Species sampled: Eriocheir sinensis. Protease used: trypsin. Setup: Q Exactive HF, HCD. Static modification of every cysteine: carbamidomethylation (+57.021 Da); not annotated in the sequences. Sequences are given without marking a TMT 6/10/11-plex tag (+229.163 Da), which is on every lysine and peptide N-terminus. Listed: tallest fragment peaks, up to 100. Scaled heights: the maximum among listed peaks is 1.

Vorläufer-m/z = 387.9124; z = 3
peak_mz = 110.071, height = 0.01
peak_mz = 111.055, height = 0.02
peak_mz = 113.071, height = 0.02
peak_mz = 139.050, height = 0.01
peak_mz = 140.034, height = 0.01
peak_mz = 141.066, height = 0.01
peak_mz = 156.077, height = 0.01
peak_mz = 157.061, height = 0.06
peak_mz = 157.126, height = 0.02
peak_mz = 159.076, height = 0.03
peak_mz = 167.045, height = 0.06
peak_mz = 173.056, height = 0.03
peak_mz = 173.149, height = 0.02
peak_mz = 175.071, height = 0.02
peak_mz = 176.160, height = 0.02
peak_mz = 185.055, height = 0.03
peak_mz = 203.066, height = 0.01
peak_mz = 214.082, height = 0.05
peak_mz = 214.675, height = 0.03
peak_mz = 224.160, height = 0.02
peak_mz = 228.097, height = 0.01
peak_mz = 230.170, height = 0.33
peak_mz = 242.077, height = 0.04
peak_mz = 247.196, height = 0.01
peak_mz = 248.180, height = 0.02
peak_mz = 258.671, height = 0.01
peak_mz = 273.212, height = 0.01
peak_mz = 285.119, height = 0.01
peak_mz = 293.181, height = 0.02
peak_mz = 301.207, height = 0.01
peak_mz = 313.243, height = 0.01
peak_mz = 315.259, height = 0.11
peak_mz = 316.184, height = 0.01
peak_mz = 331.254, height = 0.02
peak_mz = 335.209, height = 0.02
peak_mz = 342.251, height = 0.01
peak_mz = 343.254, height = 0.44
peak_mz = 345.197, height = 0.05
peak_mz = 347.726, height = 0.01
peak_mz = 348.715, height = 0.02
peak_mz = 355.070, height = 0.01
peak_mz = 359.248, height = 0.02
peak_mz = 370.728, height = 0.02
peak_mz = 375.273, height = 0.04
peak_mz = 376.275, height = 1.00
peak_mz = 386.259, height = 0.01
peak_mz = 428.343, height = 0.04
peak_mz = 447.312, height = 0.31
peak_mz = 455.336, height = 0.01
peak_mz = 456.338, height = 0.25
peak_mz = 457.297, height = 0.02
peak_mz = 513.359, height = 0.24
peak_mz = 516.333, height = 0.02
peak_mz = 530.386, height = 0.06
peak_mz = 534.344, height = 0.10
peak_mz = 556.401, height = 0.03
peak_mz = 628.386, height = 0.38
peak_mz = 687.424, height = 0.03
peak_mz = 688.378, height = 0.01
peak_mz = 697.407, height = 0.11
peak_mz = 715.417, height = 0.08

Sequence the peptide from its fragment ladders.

The precursor, m/z 387.9124 with charge state 3+, has neutral mass 1160.715 Da.

For the y series, read from the C-terminus and start from water plus a proton (19.018):
y1 376.275: +357.257 = K(+229.16)
y2 447.312: +71.037 = A
y3 534.344: +87.032 = S
From the end of the y ladder to the whole peptide (MH+): 627.38 = a gap, not read here

With a proton (1.007) as the starting point, the b ladder from the N-terminus reads:
b1 343.254: +342.247 = L/I with the terminal +229.16
b2 456.338: +113.084 = L/I
b3 513.359: +57.021 = G
b4 628.386: +115.027 = D
b5 715.417: +87.031 = S
Beyond the last b ion, up to the whole peptide (MH+, less water): 428.30 = tentatively A + K(+229.16), order unknown

Matched peptide: LIGDSAK. Calculated mass: 1160.717 Da. The masses do not tell L from I, so that choice is not read from the ladders.

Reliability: high
Identified fragments: 141.066 [internal SA-H2O], 159.076 [internal SA], 173.056 [internal GD], 175.071 [internal DS-CO], 185.055 [internal DS-H2O], 203.066 [internal DS], 224.160 [y2 2+], 230.170 [tag ion], 258.671 [y3-H2O 2+], 315.259 [a1], 316.184 [y4-H2O 2+], 343.254 [b1], 359.248 [y1-NH3], 376.275 [y1], 428.343 [a2], 447.312 [y2], 456.338 [b2], 513.359 [b3], 516.333 [y3-H2O], 534.344 [y3], 628.386 [b4], 687.424 [a5], 688.378 [y5-H2O], 697.407 [b5-H2O], 715.417 [b5]